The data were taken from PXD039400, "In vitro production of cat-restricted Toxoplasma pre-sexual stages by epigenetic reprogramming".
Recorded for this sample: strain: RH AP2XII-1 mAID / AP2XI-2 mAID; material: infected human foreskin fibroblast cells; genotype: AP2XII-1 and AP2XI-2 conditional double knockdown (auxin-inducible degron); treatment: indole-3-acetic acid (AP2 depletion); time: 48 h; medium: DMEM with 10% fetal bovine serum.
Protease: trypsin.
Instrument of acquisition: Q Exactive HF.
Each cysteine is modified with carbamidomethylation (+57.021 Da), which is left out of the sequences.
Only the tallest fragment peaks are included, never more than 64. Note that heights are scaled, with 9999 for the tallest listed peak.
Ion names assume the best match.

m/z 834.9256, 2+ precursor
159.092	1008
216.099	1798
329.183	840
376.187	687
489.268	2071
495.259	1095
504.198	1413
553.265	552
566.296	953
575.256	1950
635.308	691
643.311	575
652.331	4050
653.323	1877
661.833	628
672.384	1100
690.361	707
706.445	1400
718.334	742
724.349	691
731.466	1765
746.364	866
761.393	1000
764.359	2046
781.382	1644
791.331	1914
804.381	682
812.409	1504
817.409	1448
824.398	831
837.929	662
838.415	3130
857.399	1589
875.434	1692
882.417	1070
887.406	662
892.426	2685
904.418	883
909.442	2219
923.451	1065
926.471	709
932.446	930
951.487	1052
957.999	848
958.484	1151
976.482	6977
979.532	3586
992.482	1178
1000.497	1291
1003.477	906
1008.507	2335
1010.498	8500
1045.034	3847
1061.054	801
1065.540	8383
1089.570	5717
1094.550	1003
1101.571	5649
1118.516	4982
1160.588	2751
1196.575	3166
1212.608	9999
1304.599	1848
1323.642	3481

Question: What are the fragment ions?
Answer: 159.092: W immonium, 216.099: b2, 329.183: b3, 376.187: y3, 489.268: y4, 635.308: y5-NH3, 652.331: y5, 661.833: y11-H2O²⁺, 838.415: y6, 951.487: y7, 1000.497: b9-NH3, 1065.540: y9, 1212.608: y10, 1323.642: y11-NH3

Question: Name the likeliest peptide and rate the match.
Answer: {"TNIQFGGLWYLNDK": "99%"}

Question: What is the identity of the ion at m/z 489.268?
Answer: m/z: 489.268 | Ion: y4 | Description: the last 4 residues (LNDK), charge 1+